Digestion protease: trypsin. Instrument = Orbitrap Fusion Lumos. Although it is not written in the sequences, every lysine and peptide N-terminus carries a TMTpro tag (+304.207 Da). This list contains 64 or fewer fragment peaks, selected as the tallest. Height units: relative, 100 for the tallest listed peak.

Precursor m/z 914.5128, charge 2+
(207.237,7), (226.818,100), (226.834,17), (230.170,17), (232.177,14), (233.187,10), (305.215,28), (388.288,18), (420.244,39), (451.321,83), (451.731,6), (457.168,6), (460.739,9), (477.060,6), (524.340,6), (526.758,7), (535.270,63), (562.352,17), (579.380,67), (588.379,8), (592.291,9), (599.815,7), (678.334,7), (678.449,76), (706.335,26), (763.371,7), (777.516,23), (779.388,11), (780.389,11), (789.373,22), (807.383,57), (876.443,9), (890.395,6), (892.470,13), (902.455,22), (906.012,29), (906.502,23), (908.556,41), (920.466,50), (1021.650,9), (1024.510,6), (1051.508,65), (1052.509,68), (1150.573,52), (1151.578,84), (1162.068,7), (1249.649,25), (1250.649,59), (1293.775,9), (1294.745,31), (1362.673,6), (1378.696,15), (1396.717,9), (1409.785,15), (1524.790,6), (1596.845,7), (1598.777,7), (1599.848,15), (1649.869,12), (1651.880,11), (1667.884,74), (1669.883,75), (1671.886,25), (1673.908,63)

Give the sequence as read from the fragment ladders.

The precursor's neutral mass is 1827.011 Da, given m/z 914.5128 and charge 2+.

y ladder (C-terminus first), start = water + proton (19.018):
y1 451.321: +432.303 = K(+304.21)
y2 579.380: +128.059 = Q
y3 678.449: +99.069 = V
y4 777.516: +99.067 = V
y5 908.556: +131.040 = M
y6 1021.650: +113.094 = L/I
Delta (MH+ - last y): 806.37 = a gap that this step does not resolve

The b-ion series, read from the N-terminus, with a start of 1.007 (one proton):
b1 420.244: +419.237 = D with the terminal +304.21
b2 535.270: +115.026 = D
b3 592.291: +57.021 = G
b4 706.335: +114.044 = N
b5 807.383: +101.048 = T
b6 920.466: +113.083 = L/I
b7 1051.508: +131.042 = M
b8 1150.573: +99.065 = V
b9 1249.649: +99.076 = V
Difference between MH+ less water and the last b ion: 560.36 = maybe K(+304.21) + Q; order not shown

DDGNTIMVVQK, calculated mass 1827.006 Da, is the peptide that was matched. Telling L from I takes more than these masses.

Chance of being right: 0.99
Ions assigned:
ion	m/z
intact tag	305.22
b_1	420.24
y_1	451.32
b_2	535.27
y_2-NH3	562.35
y_2	579.38
b_3	592.29
y_3	678.45
b_4	706.34
y_4	777.52
a_5	779.39
a_5 13C	780.39
b_5-H2O	789.37
b_5	807.38
a_6	892.47
b_6-H2O	902.46
y_5	908.56
b_6	920.47
y_6	1021.65
b_7	1051.51
b_7 13C	1052.51
b_8	1150.57
b_9	1249.65